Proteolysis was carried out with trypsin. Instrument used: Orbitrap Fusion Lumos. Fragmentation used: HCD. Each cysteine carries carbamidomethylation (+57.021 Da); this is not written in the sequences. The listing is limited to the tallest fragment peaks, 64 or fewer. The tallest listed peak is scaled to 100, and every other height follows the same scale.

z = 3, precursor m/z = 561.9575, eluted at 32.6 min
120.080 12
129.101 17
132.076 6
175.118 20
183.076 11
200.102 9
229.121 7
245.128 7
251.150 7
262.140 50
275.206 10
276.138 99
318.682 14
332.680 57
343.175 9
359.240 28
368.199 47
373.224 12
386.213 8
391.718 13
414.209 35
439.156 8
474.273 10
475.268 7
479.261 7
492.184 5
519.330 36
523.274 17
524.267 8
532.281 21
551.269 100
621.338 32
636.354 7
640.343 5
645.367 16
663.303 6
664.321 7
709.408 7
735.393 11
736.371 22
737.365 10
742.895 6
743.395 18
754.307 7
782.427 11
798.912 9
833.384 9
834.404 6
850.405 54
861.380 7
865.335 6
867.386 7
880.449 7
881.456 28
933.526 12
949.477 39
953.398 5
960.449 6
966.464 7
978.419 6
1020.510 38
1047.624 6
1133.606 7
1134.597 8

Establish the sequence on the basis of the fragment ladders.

A neutral mass of 1682.851 Da follows from the precursor at m/z 561.9575 with charge 3+.

y series, C-terminal residue first, counted from water plus a proton (19.018):
y1 175.118: +156.100 = R
y3 359.240: +184.122 = a mass that would fit A + L/I
y4 474.273: +115.033 = D
y5 621.338: +147.065 = F
y6 736.371: +115.033 = D
y7 850.405: +114.034 = N
y8 949.477: +99.072 = V
y9 1020.510: +71.033 = A
y10 1133.606: +113.096 = L/I
The last y ion falls 550.25 short of MH+, which corresponds to a gap, not read here

The b-ion series, read from the N-terminus, with a start of 1.007 (one proton):
b? 343.175: +342.168 = a mass that would fit R + W
b? 414.209: +71.034 = A
b? 551.269: +137.060 = H
b? 735.393: +184.124 = a mass that would fit A + L/I

Partial sequence: {342.168}AHLAVNDFD{184.122}R. Leu and Ile weigh the same, so both are written L.

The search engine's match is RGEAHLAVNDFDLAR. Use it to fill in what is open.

Gap 342.168 -> RGE (342.165)
Gap 184.122 -> LA (184.121)
Its calculated mass is 1682.849 Da, and the precursor gives 1682.851.

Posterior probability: 99%
Explained peaks: 551.269 b5, 276.138 b5²⁺, 332.680 b6²⁺, 850.405 y7, 368.199 b7²⁺, 949.477 y8, 1020.510 y9, 414.209 b4, 621.338 y5, 359.240 y3, 736.371 y6, 175.118 y1, 523.274 a5, 120.080 imm(F), 735.393 b7, 474.273 y4, 833.384 y7-NH3, 343.175 b3, 386.213 a4, 251.150 internal HL, 1133.606 y10, 229.121 y4-NH3²⁺